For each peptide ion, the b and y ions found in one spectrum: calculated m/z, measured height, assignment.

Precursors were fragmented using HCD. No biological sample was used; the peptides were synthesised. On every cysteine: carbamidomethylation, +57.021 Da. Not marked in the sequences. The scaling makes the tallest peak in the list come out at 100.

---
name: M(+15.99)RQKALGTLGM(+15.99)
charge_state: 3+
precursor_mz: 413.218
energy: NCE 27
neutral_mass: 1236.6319
productMz: [902.4877,801.4399,744.4185,631.3344,560.2973,545.8055,536.8002,508.2895,451.7475,432.2024,401.2236,372.7129,336.1588,316.1709,304.1438,280.6523,223.0747,166.0532]
i: [4.4,9.9,6.6,11.0,13.2,2.2,26.4,12.1,30.8,8.8,11.0,14.3,3.3,23.1,5.5,4.4,69.2,100.0]
annotation: ["b8","b7","b6","b5","b4","y10²⁺","b10²⁺","b9²⁺","b8²⁺","b3","b7²⁺","b6²⁺","y3","b5²⁺","b2","b4²⁺","y2","y1"]

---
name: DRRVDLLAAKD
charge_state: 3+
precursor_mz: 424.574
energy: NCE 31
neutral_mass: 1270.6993
productMz: [939.5370,630.3821,578.8435,569.8382,517.2980,505.7907,470.2722,434.7536,404.2140,378.2116,333.1768,321.6695,264.1561,262.1397,214.6219,134.0448]
i: [1.0,2.0,1.0,13.0,2.0,81.0,100.0,31.0,4.0,11.0,2.0,50.0,4.0,8.0,2.0,10.0]
annotation: ["b8","y6","y10²⁺","b10²⁺","y5","b9²⁺","b8²⁺","b7²⁺","y4","b6²⁺","y3","b5²⁺","b4²⁺","y2","b3²⁺","y1"]

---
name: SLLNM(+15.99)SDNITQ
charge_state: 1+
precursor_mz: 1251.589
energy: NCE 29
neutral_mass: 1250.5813
productMz: [1105.5194,1004.4717,938.3884,891.3876,777.3447,662.3178,575.2858,428.2504,248.1241]
i: [27.0,100.0,15.0,44.0,30.0,10.0,40.0,18.0,14.0]
annotation: ["b10","b9","y8","b8","b7","b6","b5","b4","y2"]

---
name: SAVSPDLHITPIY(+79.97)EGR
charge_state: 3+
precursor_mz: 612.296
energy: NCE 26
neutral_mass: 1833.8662
productMz: [1165.5402,1028.4812,1021.5313,915.3972,874.4244,838.9058,814.3495,789.3716,745.8556,697.3292,639.8157,604.2126,583.2737,458.2022,407.6784,345.1768,258.1448,232.1404,159.0764]
i: [3.0,8.0,2.0,16.0,2.0,68.0,21.0,100.0,73.0,5.0,14.0,3.0,7.0,2.0,11.0,7.0,13.0,2.0,27.0]
annotation: ["y9","y8","b10","y7","y15²⁺","y14²⁺","y6","y13²⁺","y12²⁺","y11²⁺","y10²⁺","y4","y9²⁺","y7²⁺","y6²⁺","b4","b3","y2","b2"]

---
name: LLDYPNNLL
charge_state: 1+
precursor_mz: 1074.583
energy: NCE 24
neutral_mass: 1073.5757
productMz: [943.4883,830.4043,716.3614,570.3246,505.2657]
i: [85.0,23.0,7.0,100.0,5.0]
annotation: ["b8","b7","b6","y5","b4"]

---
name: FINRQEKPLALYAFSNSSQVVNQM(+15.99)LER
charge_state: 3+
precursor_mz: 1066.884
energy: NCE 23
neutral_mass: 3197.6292
productMz: [1507.7169,1420.6849,1306.6420,1219.6100,1197.1343,1147.6000,1098.0658,1004.5193,990.5205,947.0045,916.4999,905.4509,889.9830,846.4670,806.3825,788.4050,772.9328,737.4142,692.3396,655.8826,175.1190]
i: [33.3,33.3,33.3,66.7,100.0,100.0,33.3,66.7,66.7,66.7,66.7,100.0,33.3,66.7,100.0,33.3,66.7,66.7,33.3,33.3,33.3]
annotation: ["y13","y12","y11","y10","b21²⁺","b20²⁺","b19²⁺","y8","b17²⁺","b16²⁺","b7","y7","b15²⁺","b14²⁺","y6","b6","b13²⁺","b12²⁺","y5","b11²⁺","y1"]

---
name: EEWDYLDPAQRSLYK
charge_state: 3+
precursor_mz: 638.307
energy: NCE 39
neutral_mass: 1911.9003
productMz: [1190.6528,1077.5687,962.5418,865.4890,794.4519,734.8752,677.3617,666.3933,595.8300,539.2880,510.2922,481.7745,433.2481,310.1761,259.0925,147.1128]
i: [4.0,17.0,100.0,15.0,10.0,4.0,4.0,6.0,5.0,9.0,1.0,75.0,2.0,17.0,10.0,20.0]
annotation: ["y10","y9","y8","y7","y6","y12²⁺","y11²⁺","y5","y10²⁺","y9²⁺","y4","y8²⁺","y7²⁺","y2","b2","y1"]

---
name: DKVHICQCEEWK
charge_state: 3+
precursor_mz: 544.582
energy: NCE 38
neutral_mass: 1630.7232
productMz: [1152.4812,1039.3972,879.3665,751.3079,694.8079,645.2737,593.3406,591.2773,520.2022,480.2565,462.2347,441.2185,343.1976,333.1921,244.1292,147.1128]
i: [12.0,20.0,5.0,25.0,4.0,6.0,16.0,17.0,5.0,57.0,19.0,12.0,8.0,55.0,7.0,100.0]
annotation: ["y8","y7","y6","y5","y10²⁺","y9²⁺","b5","y4","y7²⁺","b4","y3","b7²⁺","b3","y2","b2","y1"]

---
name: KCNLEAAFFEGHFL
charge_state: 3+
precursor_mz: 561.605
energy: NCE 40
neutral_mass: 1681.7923
productMz: [934.4451,896.4301,787.3767,749.3617,716.3396,645.3025,602.2933,584.2771,516.2599,473.2507,416.2292,403.1758,323.1549,289.1329,279.1703,132.1019]
i: [16.3,25.0,84.8,73.9,100.0,77.2,78.3,46.7,55.4,60.9,53.3,31.5,15.2,10.9,22.8,34.8]
annotation: ["b8","y7","b7","y6","b6","b5","y5","y10²⁺","b4","y4","y3","b3","b5²⁺","b2","y2","y1"]

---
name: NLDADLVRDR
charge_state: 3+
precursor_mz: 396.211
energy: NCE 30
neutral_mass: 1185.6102
productMz: [536.7909,480.2489,422.7354,387.2169,329.7034,290.1459,273.1613,228.1343,175.1190]
i: [16.0,100.0,64.0,23.0,61.0,3.0,5.0,5.0,19.0]
annotation: ["y9²⁺","y8²⁺","y7²⁺","y6²⁺","y5²⁺","y2","y4²⁺","b2","y1"]

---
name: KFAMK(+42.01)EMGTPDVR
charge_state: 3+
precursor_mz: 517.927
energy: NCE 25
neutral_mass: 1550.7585
productMz: [1066.5060,965.4583,908.4368,904.4193,777.3964,775.3767,648.3538,644.3362,587.3148,533.7567,486.2671,478.2483,454.7221,389.2018,324.6805,294.1610,274.1874,243.6372,175.1190]
i: [12.0,13.0,15.0,5.0,77.0,26.0,25.0,79.0,15.0,16.0,100.0,11.0,6.0,36.0,13.0,3.0,56.0,41.0,4.0]
annotation: ["b9","b8","b7","y8","b6","y7","b5","y6","y5","b9²⁺","y4","b4","b7²⁺","b6²⁺","b5²⁺","y5²⁺","y2","y4²⁺","y1"]

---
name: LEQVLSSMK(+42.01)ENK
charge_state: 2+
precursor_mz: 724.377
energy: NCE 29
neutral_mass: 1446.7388
productMz: [1205.6195,1187.5977,1077.5609,978.4924,865.4084,778.3763,691.3444,603.3134,594.3025,583.3450,560.3038,539.2841,489.7499,470.2609,390.1983,371.1925,261.1557,243.1339,147.1128]
i: [20.0,2.0,44.0,100.0,95.0,36.0,12.0,3.0,42.0,9.0,14.0,3.0,2.0,26.0,7.0,71.0,8.0,32.0,7.0]
annotation: ["y10","b10","y9","y8","y7","y6","y5","y10²⁺","b10²⁺","b5","y4","y9²⁺","y8²⁺","b4","y3","b3","y2","b2","y1"]

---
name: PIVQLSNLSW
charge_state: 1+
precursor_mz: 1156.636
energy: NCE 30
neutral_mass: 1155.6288
productMz: [865.5142,752.4301,638.3872,551.3552,438.2711,310.2125,211.1441]
i: [43.0,27.0,28.0,64.0,100.0,36.0,65.0]
annotation: ["b8","b7","b6","b5","b4","b3","b2"]

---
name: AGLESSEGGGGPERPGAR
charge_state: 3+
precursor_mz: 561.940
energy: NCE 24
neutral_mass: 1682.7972
productMz: [806.8873,778.3766,721.8346,674.2991,657.3133,613.7972,570.2812,505.7599,477.2492,458.2245,448.7385,371.1925,343.1906,242.1499,129.0659]
i: [6.0,6.0,68.0,1.0,100.0,34.0,16.0,23.0,4.0,3.0,2.0,10.0,5.0,13.0,1.0]
annotation: ["y17²⁺","y16²⁺","y15²⁺","b7","y14²⁺","y13²⁺","y12²⁺","y11²⁺","y10²⁺","b5","y9²⁺","b4","y6²⁺","b3","b2"]